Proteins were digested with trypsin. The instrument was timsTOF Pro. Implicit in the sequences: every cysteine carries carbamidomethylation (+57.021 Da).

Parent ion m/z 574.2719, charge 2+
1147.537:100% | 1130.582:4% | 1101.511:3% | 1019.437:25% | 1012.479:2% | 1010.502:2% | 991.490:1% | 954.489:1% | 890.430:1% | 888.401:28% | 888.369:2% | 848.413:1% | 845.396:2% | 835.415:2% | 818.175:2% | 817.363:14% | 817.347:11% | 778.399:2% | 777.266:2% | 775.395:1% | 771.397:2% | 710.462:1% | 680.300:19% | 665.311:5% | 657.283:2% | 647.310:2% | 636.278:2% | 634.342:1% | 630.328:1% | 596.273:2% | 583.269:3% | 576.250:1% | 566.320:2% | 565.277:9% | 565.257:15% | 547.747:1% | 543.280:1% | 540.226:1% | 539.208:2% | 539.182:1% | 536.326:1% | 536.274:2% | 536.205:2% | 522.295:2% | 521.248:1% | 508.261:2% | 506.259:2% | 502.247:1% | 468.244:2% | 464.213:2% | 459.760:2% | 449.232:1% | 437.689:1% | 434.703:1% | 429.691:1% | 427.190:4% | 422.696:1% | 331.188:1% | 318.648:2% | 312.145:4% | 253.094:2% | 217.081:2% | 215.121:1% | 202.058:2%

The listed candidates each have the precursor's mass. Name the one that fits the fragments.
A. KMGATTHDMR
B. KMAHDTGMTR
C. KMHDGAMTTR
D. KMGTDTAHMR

B, peptide KMAHDTGMTR.

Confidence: secure, 99%
What each peak is:
468.244,b4
565.257,p-18^2
565.277,y5
583.269,b5
680.300,y6
817.363,y7
888.401,y8
1019.437,y9
1147.537,p